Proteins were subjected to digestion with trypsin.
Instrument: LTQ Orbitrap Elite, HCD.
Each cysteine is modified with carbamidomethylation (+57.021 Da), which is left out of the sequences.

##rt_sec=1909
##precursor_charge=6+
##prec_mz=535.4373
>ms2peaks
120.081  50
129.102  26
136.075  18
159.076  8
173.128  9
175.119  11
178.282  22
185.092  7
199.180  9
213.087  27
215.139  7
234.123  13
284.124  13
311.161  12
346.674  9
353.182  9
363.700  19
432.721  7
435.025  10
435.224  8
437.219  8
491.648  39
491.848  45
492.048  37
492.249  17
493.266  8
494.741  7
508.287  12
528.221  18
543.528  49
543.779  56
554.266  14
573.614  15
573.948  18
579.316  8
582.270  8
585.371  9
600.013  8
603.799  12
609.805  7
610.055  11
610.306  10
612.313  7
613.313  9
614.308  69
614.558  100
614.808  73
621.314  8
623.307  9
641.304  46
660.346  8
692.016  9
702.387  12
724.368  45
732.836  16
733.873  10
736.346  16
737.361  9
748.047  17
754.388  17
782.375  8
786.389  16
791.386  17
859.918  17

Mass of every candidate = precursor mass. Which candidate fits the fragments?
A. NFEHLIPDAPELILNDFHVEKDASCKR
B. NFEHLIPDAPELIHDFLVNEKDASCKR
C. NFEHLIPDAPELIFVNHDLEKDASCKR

B

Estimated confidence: secure
Ions assigned: 175.119 = y1, 621.314 = y5, 311.161 = y5^2, 736.346 = y6, 432.721 = y7^2, 554.266 = y9^2, 603.799 = y10^2, 660.346 = y11^2, 733.873 = y12^2, 791.386 = y13^2, 859.918 = y14^2, 573.614 = y14^3, 692.016 = y17^3, 724.368 = y18^3, 748.047 = y19^3, 786.389 = y20^3, 528.221 = b4, 641.304 = b5, 754.388 = b6, 737.361 = b6-17, 234.123 = a2, 613.313 = a5, 284.124 = internal PDA, 623.307 = internal PDAPEL, 120.081 = imm F, 573.948 = y14^3 isotope